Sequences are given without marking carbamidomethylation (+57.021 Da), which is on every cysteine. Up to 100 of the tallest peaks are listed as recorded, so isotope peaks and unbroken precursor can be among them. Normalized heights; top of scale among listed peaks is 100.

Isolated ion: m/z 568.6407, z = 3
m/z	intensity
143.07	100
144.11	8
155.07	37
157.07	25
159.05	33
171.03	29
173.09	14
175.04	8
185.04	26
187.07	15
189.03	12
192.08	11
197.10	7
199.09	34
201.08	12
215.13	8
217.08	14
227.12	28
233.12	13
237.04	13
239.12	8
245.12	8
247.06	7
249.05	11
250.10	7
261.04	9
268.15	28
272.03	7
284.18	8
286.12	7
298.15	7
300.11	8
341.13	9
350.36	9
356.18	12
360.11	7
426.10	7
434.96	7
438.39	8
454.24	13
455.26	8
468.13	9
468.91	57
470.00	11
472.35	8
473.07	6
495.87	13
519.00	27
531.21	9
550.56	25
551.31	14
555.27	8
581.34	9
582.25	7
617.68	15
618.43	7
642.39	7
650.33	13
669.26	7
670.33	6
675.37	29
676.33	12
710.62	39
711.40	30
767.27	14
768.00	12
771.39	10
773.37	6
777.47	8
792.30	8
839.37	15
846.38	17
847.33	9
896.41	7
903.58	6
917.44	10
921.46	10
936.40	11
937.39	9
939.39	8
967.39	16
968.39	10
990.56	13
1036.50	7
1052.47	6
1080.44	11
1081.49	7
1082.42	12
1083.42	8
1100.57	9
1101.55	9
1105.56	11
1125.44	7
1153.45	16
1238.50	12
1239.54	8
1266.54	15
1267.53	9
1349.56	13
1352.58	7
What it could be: {"GILADEDSSR(+10)PVWLK(+8)": "secure, 99%"}
Modifications: a heavy SILAC label on R10 and a heavy SILAC label on K15
Chemical formula: C63[13C]12H120N14[15N]6O24
Cleavages seen: 10 of 14
Stretches of unproven order: G1-I2, D5-E6, S9-R10, P11-V12
Marked peaks: a2 (143.07), y1 (155.07), imm(W) (159.05), b2 (171.03), y2 (268.15), b3 (284.18), y3 (454.24), y8^2 (495.87), b6-18 (581.34), y5 (650.33), y11^2 (675.37), y12^2 (710.62), y13^2 (767.27), y7 (903.58), y8 (990.56), b10-18 (1036.50), y9 (1105.56), y11 (1349.56)

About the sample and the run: The sample under study is from Homo sapiens. Instrument | Orbitrap Fusion. Fragments were measured at unit resolution, so match them within 0.5 m/z.